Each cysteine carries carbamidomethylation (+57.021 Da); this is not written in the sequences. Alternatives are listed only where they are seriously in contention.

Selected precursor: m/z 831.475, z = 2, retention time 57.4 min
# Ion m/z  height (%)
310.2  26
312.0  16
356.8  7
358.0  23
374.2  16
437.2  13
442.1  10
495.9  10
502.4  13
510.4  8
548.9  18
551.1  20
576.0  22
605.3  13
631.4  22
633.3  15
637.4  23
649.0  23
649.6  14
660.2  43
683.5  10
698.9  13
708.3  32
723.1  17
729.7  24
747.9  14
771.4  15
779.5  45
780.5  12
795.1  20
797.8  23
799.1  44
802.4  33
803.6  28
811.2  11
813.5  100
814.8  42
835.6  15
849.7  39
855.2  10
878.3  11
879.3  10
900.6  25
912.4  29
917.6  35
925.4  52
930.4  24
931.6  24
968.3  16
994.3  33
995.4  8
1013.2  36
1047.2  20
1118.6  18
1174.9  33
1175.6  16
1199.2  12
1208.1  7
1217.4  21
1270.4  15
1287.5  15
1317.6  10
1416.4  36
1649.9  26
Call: GIGIIDVMTLFGAGAVK
Conf.: firm
Lower-ranked matches: none close
Theoretical neutral mass: 1660.9222 Da
Share of listed intensity explained: 18%
Cleavages seen: 6 of 16
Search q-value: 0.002
Protein match: HPr kinase/phosphorylase (hprK, A0A2T5IMG9)
Position in protein: 206-222
Species: Trichococcus patagoniensis
Measured neutral mass: 1660.935 Da
Stretches of unproven order: G1-V7, T9-L10, F11-G12, G14-A15, V16-K17
Identified fragments:
* 356.8 = y4-NH3
* 374.2 = y4
* 551.1 = b6-H2O
* 649.0 = y7
* 799.1 = b8
* 994.3 = y10
* 995.4 = y10 isotope
* 1013.2 = b10
* 1217.4 = b12
* 1270.4 = b13-H2O
* 1416.4 = b15

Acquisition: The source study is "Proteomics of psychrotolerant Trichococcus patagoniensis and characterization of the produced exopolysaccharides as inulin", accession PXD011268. Material from Trichococcus patagoniensis was analysed. The sample: strain: DSM 18806T; material: cells; treatment: growth at 0 °C; extract: French press lysate, in-gel tryptic digest; fraction: gel slice c. For digestion, trypsin was used. The instrument in this experiment was LTQ Orbitrap; ions were fragmented by CID. Fragment masses are of low resolution, good to about 0.5 m/z.